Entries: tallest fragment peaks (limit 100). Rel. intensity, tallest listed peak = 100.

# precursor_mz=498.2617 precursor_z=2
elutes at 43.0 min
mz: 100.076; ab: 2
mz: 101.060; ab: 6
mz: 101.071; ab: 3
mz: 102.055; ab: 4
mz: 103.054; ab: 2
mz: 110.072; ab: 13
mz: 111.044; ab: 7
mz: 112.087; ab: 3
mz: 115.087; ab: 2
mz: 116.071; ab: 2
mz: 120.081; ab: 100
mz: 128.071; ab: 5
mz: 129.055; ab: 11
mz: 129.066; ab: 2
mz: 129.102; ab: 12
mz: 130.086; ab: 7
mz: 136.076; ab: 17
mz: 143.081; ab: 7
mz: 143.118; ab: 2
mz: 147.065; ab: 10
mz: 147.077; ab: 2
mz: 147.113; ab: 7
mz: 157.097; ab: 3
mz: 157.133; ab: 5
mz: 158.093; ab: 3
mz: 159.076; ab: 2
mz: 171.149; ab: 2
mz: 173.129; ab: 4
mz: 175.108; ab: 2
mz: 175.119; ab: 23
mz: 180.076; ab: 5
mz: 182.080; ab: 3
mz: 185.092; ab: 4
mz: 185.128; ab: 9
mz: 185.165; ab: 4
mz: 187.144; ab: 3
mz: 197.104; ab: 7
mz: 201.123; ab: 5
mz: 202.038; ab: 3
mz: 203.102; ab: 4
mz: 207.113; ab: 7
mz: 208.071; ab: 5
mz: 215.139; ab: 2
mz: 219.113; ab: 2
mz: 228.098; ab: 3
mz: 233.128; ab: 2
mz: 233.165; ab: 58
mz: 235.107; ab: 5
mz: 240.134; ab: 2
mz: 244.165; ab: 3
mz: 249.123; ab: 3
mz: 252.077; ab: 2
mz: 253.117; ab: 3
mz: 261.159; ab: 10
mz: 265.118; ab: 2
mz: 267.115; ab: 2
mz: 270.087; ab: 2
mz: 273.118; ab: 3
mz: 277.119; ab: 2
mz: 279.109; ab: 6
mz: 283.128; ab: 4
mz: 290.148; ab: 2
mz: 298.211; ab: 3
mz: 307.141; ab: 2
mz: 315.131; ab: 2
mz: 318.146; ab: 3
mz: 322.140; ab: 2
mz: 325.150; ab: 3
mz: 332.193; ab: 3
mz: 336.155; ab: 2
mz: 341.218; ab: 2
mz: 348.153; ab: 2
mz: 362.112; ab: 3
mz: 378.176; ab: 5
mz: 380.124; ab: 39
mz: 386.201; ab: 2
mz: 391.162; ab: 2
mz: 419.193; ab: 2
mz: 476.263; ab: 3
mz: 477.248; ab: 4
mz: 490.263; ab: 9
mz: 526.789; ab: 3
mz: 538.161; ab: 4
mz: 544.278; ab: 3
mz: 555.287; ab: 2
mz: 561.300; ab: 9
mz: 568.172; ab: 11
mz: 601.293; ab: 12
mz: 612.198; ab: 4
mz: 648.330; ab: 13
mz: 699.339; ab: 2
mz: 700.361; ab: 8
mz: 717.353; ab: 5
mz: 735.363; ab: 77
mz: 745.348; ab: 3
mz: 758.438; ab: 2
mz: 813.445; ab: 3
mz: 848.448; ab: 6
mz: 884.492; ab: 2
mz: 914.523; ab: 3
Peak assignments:
  175.119 y1
  290.148 y2
  490.263 y4
  561.300 y5
  648.330 y6
  735.363 y7
  848.448 y8
  261.159 b2
  158.093 y1-NH3
  273.118 y2-NH3
  386.201 y3-NH3
  544.278 y5-NH3
  717.353 y7-H2O
  233.165 a2
  159.076 internal SA
  173.129 internal LS-CO
  201.123 internal LS
  112.087 immonium R-NH3
  120.081 immonium F
Sequence: FLSSASLDR [0.99]
PTMs: none
Elemental formula: C43H70N12O15
Error: +0.5 ppm
Intensity explained: 48%
Bond coverage: 7 of 8
From protein: LD47540p (l(2)k09848, Q7K4B2)
Position in protein: 294-302
Protein's organism: Drosophila melanogaster
Observed mass: 994.509 Da

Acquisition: Sample: Drosophila melanogaster. Cleavage enzyme: trypsin. Tandem mass spectra were obtained on Q Exactive by means of HCD fragmentation.